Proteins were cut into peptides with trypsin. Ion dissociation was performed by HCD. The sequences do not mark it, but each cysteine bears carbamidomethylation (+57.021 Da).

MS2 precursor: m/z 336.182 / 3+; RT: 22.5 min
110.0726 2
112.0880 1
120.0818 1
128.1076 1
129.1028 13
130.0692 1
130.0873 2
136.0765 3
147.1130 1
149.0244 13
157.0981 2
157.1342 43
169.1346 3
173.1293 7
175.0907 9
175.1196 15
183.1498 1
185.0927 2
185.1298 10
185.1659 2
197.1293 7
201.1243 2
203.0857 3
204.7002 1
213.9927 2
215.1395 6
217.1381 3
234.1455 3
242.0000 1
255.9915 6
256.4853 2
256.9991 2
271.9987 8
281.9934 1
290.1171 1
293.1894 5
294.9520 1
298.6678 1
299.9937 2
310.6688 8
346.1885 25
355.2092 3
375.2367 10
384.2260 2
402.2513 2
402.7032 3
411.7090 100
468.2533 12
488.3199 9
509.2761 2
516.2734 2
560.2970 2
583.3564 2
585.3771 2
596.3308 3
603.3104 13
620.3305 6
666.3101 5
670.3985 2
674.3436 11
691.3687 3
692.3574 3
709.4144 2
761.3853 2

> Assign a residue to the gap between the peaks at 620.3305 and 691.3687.
A residue mass of 71.0371, that of alanine (A), matches the observed gap of 71.0382.

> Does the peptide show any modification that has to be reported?
Modifications to report: none.

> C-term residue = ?
That is arginine (R).

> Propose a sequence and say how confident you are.
ALMASMARR
Assignment confidence: 99%
Not ruled out: -

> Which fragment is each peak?
112.0880 → immonium R-NH3
157.1342 → a2
175.0907 → MA-CO internal
175.1196 → y1
185.1298 → b2
203.0857 → MA internal
290.1171 → MAS internal
310.6688 → y5++
346.1885 → y6++
402.2513 → y3
402.7032 → y7-H2O++
411.7090 → y7++
468.2533 → y8++
516.2734 → y4-NH3
603.3104 → y5-NH3
620.3305 → y5
674.3436 → y6-NH3
691.3687 → y6

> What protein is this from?
Melanoma-associated antigen D2 (MAGED2, Q9UNF1), residues 208 to 216.

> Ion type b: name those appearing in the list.
b2.

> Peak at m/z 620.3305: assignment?
m/z 620.3305, ion y5, the last 5 residues (SMARR), charge 1+.

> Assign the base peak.
The ion y7++ gives the peak at m/z 411.7090; it corresponds to the last 7 residues (MASMARR), charge 2+.